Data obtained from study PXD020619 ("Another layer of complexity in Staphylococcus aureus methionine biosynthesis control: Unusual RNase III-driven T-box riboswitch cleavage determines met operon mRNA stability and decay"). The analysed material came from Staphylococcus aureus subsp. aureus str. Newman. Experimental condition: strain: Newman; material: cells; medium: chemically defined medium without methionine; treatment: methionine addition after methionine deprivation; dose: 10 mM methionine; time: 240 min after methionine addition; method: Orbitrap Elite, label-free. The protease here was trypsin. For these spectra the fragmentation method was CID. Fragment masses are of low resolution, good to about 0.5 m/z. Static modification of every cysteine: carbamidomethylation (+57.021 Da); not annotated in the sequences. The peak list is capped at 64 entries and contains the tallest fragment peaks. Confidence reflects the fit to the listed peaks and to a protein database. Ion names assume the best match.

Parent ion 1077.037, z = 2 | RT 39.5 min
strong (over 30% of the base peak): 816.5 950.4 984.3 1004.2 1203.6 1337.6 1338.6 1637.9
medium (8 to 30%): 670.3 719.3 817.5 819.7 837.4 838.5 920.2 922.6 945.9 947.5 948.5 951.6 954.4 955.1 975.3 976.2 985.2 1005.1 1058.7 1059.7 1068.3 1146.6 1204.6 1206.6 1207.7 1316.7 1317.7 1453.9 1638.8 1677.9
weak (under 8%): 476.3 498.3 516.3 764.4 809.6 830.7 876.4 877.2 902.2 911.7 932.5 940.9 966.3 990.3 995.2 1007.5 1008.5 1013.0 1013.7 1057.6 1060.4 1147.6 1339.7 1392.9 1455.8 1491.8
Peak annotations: 476.3 is y4; 719.3 is y7; 816.5 is y8; 947.5 is y9; 1146.6 is y11; 1203.6 is y12; 1316.7 is y13; 1453.9 is y14; 1637.9 is y16; 819.7 is y16²⁺; 876.4 is y17²⁺; 920.2 is y18²⁺; 984.3 is y19²⁺; 516.3 is b5; 837.4 is b8; 950.4 is b9; 1007.5 is b10; 1206.6 is b12; 1337.6 is b13; 1491.8 is b15; 1677.9 is b17; 954.4 is b19²⁺; 1004.2 is b20²⁺; 1057.6 is y10-H2O; 498.3 is b5-H2O; 932.5 is b9-H2O; 1060.4 is b11-H2O; 922.6 is a9; 1068.3 is p-H2O²⁺; 817.5 is y8 isotope; 838.5 is b8 isotope; 948.5 is y9 isotope; 951.6 is b9 isotope; 1008.5 is b10 isotope; 1147.6 is y11 isotope; 1204.6 is y12 isotope; 1207.7 is b12 isotope; 1317.7 is y13 isotope; 1338.6 is b13 isotope; 1638.8 is y16 isotope
Match: ADKSNPSHIGAQMPGSVTEVK
Match confidence: near certain
Monoisotopic mass: 2152.0583 Da
Explained intensity: 78%
Cleavages seen: 15 of 20
Species: Staphylococcus aureus
Neutral mass: 2152.059 Da
Residues the ladder does not order: A1-D2, P6-S7, A11-Q12, S16-V17, T18-E19